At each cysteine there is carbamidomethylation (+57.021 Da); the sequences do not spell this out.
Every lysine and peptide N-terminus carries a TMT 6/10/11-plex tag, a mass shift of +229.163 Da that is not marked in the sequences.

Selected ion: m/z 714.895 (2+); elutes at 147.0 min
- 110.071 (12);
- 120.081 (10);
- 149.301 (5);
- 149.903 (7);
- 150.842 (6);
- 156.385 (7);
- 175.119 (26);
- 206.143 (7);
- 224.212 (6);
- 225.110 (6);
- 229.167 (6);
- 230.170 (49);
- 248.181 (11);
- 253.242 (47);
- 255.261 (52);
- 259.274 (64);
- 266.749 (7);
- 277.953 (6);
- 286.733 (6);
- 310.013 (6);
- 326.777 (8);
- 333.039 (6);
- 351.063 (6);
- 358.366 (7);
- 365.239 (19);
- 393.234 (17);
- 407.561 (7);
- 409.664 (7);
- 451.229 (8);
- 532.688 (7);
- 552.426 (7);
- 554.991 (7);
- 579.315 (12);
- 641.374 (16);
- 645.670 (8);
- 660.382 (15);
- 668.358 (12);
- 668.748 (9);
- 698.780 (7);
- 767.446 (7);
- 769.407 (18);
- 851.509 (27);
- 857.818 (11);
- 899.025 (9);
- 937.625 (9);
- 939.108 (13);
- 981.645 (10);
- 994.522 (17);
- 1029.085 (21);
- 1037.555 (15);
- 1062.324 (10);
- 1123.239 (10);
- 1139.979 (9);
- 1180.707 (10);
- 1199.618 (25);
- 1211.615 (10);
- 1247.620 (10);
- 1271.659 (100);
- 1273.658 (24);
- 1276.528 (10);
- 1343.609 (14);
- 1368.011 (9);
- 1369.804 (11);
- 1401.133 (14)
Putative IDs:
  YQFTPQFLR (prob. 0.90)
Molecular formula: C66[13C]4H102N15[15N]O16 | Share of listed intensity explained: 19% | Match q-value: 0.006 | Taxon: Mytilus galloprovincialis | Order not fixed by the main ion series: Q2-F3, P5-Q6, F7-L8
Peak assignments: y1 175.12, y5 660.38, b1 393.23, b3 668.36, b4 769.41, b6 994.52, a1 365.24, F immonium 120.08, tag ion 230.17

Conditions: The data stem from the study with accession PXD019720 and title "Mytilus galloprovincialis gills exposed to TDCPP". Organism of origin: Mytilus galloprovincialis. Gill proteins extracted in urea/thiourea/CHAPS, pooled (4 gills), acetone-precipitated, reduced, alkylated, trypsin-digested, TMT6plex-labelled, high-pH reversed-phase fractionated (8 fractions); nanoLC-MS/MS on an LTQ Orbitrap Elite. Experimental condition: run type: fraction series; material: gills; mixed conditions: control, solvent control (acetone) and TDCPP 10 µg/L at 7 and 28 days; extract: high pH reversed-phase peptide fraction; fraction: fraction 8. The proteins underwent trypsin digestion. The instrument used was LTQ Orbitrap Elite.